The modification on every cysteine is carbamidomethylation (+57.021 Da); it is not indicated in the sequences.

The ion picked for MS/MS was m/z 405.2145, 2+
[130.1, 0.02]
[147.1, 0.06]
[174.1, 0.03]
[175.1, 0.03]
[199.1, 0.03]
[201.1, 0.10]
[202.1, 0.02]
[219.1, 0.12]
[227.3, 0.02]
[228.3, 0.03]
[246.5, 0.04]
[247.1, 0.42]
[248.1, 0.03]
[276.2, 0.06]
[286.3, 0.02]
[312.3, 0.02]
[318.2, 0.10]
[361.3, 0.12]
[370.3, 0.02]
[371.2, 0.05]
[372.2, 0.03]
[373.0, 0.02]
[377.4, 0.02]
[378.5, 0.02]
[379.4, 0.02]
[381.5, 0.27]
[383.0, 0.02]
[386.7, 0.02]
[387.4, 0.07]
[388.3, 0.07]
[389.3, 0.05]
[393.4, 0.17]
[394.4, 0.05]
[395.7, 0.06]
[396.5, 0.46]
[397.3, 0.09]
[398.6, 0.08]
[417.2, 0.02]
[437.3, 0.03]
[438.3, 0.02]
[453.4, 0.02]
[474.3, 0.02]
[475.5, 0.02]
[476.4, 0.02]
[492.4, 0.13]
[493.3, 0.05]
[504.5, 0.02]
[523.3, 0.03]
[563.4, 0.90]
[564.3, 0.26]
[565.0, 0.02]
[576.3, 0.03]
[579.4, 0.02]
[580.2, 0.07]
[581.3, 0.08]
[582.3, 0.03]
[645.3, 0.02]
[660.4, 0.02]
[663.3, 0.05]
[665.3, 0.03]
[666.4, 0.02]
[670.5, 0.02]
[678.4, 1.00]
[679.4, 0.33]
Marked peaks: 147.1 (y1); 219.1 (a2); 228.3 (y2-H2O); 247.1 (b2); 318.2 (b3); 393.4 (y3); 394.4 (y3 13C); 396.5 (prec-H2O(2+)); 417.2 (b4); 492.4 (y4); 493.3 (y4 13C); 563.4 (y5); 564.3 (b5); 645.3 (b6-H2O); 660.4 (y6-H2O); 663.3 (b6); 678.4 (y6); 679.4 (y6 13C)
Ranked matches:
* MDAVFVK, probability 99%
Matched intensity: 68%
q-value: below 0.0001
Measured neutral mass: 808.414 Da
Stretches of unproven order: none

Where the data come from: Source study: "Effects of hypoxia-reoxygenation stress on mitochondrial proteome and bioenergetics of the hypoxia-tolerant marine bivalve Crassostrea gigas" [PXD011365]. The sample was obtained from Magallana gigas. Digestion enzyme: trypsin. The fragment scans are low resolution (about ±0.5 m/z).